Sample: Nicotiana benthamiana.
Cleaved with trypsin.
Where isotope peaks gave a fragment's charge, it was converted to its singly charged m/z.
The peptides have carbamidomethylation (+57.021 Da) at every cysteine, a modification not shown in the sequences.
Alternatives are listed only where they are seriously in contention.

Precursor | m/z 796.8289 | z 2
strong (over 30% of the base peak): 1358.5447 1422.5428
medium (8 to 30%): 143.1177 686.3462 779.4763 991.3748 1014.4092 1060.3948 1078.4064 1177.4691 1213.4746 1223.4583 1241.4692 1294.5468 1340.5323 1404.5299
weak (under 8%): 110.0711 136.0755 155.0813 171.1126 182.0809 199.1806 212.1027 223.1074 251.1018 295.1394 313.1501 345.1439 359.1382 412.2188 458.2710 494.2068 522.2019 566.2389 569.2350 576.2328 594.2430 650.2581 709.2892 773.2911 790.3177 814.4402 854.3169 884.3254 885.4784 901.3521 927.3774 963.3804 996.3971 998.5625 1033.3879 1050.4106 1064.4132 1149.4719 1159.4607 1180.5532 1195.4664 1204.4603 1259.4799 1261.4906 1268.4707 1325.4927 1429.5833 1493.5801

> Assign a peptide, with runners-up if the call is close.
1) VAPGGM(ox)YQGM(ox)HSYY (high)

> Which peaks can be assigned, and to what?
imm(H) 110.0711, imm(Y) 136.0755, a2 143.1177, b2 171.1126, y1 182.0809, int PGG 212.1027, y2 345.1439, int PGGM(ox) 359.1382, int PGGM(ox)Y 522.2019, y4 569.2350, int PGGM(ox)YQ 650.2581, y6-CH4SO 709.2892, y6 773.2911, y7-NH3 884.3254, y7 901.3521, y8 1064.4132, y11-CH4SO 1261.4906, y10 1268.4707, y11 1325.4927, y12-CH4SO 1358.5447, y12-H2O 1404.5299, y12 1422.5428, y13-CH4SO 1429.5833, y13 1493.5801

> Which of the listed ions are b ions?
b2.